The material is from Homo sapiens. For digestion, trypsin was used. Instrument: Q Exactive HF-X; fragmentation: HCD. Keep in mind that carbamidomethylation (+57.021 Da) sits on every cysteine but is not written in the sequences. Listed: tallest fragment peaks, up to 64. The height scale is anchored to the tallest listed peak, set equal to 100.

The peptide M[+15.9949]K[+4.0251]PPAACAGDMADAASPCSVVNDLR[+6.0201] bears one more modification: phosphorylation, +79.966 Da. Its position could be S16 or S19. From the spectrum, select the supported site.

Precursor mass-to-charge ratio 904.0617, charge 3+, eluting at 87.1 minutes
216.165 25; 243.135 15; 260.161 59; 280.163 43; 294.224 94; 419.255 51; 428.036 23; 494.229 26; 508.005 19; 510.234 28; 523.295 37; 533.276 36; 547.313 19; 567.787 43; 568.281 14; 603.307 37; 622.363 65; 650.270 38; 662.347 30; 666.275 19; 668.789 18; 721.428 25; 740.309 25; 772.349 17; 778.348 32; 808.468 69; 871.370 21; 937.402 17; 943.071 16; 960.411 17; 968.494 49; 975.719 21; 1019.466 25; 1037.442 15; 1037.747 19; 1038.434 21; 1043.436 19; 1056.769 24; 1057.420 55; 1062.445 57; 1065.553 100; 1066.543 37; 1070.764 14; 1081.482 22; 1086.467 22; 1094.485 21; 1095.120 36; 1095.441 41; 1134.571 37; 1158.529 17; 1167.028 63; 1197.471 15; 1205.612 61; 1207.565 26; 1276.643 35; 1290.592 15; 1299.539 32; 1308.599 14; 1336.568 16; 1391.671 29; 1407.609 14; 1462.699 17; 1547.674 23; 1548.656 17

Judged by y7 at 808.468, y8 at 968.494 and y9 at 1065.553, the fit is to S16 and not to S19. The modification resides on S16; written in full, M[+15.9949]K[+4.0251]PPAACAGDMADAAS[+79.9663]PCSVVNDLR[+6.0201].

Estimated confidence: 99%
Labelled peaks: [(294.224, "y2"), (523.295, "y4"), (622.363, "y5"), (721.428, "y6"), (808.468, "y7"), (968.494, "y8"), (1065.553, "y9"), (533.276, "y9++"), (280.163, "b2"), (1019.466, "b10"), (510.234, "b10++"), (1336.568, "b13"), (668.789, "b13++"), (1407.609, "b14"), (1134.571, "y10-H3PO4"), (567.787, "y10-H3PO4++"), (1205.612, "y11-H3PO4"), (603.307, "y11-H3PO4++"), (1276.643, "y12-H3PO4"), (1391.671, "y13-H3PO4"), (1462.699, "y14-H3PO4"), (1167.028, "y23-H3PO4++"), (216.165, "b2-CH4SO"), (1547.674, "b16-H3PO4")]